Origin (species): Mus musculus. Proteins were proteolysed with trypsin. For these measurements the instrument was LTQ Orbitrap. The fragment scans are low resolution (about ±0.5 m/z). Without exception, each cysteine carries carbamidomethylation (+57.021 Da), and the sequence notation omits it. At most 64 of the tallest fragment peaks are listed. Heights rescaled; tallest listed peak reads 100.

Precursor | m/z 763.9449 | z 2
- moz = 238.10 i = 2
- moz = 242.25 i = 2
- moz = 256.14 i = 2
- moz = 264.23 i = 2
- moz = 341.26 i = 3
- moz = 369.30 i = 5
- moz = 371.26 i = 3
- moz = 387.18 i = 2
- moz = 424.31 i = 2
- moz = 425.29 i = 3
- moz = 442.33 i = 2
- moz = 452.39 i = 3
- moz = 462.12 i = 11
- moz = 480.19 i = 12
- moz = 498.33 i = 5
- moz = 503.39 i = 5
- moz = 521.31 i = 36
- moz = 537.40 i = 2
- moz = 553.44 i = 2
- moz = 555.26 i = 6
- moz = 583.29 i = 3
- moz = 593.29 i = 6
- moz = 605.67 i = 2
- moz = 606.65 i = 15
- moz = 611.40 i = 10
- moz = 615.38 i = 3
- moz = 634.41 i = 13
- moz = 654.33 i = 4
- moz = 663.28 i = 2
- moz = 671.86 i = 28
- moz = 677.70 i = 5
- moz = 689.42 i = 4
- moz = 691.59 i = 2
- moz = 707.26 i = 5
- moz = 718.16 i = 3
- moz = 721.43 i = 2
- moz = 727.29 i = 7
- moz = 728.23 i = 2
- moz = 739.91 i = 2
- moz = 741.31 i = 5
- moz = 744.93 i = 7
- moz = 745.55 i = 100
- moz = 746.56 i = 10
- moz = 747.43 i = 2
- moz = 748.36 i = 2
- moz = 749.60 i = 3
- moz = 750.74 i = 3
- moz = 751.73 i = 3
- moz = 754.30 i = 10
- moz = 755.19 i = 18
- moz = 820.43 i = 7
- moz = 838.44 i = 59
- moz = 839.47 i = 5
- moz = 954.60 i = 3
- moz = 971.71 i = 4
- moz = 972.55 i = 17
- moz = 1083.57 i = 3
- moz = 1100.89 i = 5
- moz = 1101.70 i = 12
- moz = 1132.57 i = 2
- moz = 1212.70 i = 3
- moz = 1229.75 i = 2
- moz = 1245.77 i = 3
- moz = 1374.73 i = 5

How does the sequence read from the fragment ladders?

From precursor m/z 763.9449 and charge 2+, the neutral mass comes to 1525.875 Da.

For the y series, read from the C-terminus and start from water plus a proton (19.018):
y 553.44: +534.42 = a gap (residues unknown)
y 654.33: +100.89 = T
y 741.31: +86.98 = S
y 838.44: +97.13 = P
y 972.55: +134.11 = a gap (residues unknown)
y 1101.70: +129.15 = E
y 1229.75: +128.05 = K/Q
Between the last y ion and the whole peptide (MH+): 297.13 = perhaps C(+57.02) + H (order unknown)

b series from the N-terminal end, starting value H+ (1.007):
b 555.26: +554.25 = a gap (residues unknown)
b 689.42: +134.16 = a gap (residues unknown)
b 1132.57: +443.15 = a gap (residues unknown)
b 1245.77: +113.20 = L/I
b 1374.73: +128.96 = E
Interval from the last b ion to the full peptide (MH+ less H2O): 134.14 = a gap (residues unknown)

The complement of y 553.44 lies 158.12 from b 1132.57: perhaps A + S, or G + T (order unknown)

Reading, N- to C-terminus: <gap 297.13>(K/Q)E<gap 134.16>PST<gap 158.12>LE<gap 134.14> (unresolved stretches are given as masses). Leu and Ile weigh the same, so both are written L.

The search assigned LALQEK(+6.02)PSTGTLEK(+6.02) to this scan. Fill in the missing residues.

The gap of 297.13 is LAL, calculated 297.205.
The gap of 134.16 is K(+6.02), calculated 134.115.
The gap of 158.12 is GT, calculated 158.069.
The gap of 134.14 is K(+6.02), calculated 134.115.
The peptide's calculated mass is 1525.875 Da.

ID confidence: near certain, 99%
Peak labels: 264.23 -> y(2)-H2O | 371.26 -> y(7)++ | 537.40 -> b(5)-H2O | 553.44 -> y(5) | 555.26 -> b(5) | 615.38 -> y(11)++ | 654.33 -> y(6) | 671.86 -> y(12)++ | 689.42 -> b(6) | 741.31 -> y(7) | 755.19 -> p-H2O++ | 820.43 -> y(8)-H2O | 838.44 -> y(8) | 839.47 -> y(8) M+1 | 954.60 -> y(9)-H2O | 972.55 -> y(9) | 1083.57 -> y(10)-H2O | 1101.70 -> y(10) | 1132.57 -> b(11) | 1212.70 -> y(11)-NH3 | 1229.75 -> y(11) | 1245.77 -> b(12) | 1374.73 -> b(13)